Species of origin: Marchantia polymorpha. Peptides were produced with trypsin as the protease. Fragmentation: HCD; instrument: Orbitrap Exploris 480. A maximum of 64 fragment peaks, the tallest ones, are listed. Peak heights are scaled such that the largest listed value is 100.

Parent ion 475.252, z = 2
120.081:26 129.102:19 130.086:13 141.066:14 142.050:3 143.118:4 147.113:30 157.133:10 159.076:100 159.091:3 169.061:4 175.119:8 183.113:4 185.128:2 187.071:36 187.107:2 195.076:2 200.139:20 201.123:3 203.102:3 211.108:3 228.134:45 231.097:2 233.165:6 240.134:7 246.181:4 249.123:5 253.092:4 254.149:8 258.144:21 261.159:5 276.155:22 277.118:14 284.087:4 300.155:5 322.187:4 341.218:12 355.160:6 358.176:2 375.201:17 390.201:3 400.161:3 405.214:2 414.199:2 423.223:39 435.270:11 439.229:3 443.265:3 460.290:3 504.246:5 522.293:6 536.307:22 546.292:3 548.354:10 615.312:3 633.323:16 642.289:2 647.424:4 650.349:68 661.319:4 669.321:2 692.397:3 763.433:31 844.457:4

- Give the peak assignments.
  immonium F 120.081, y(1)-18 129.102, y(1)-17 130.086, y(1) 147.113, AI-28 internal 157.133, a(2) 159.076, b(2)-18 169.061, AI internal 185.128, b(2) 187.071, IN-28 internal 200.139, IN internal 228.134, LF-28 internal 233.165, FE-28 internal 249.123, y(2)-18 258.144, LF internal 261.159, y(2) 276.155, FE internal 277.118, b(3) 300.155, INL internal 341.218, NLF internal 375.201, LFE internal 390.201, y(3)-18 405.214, b(4) 414.199, y(3) 423.223, NLFE internal 504.246, y(4) 536.307, y(5)-17 633.323, y(5) 650.349, y(6) 763.433

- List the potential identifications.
  DAINLFEK
Confidence: 0.99
Other candidates: -

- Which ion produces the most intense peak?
  m/z: 159.076 | Ion: a(2) | Description: the first 2 residues (DA), charge 1+, minus CO

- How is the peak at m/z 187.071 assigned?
  The signal at m/z 187.071 corresponds to b(2), namely the first 2 residues (DA), charge 1+.

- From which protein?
  COP1-interacting protein 7 (AXG93_3544s1010, A0A176VPS5), residues 799 to 806.

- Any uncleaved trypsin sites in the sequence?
  None.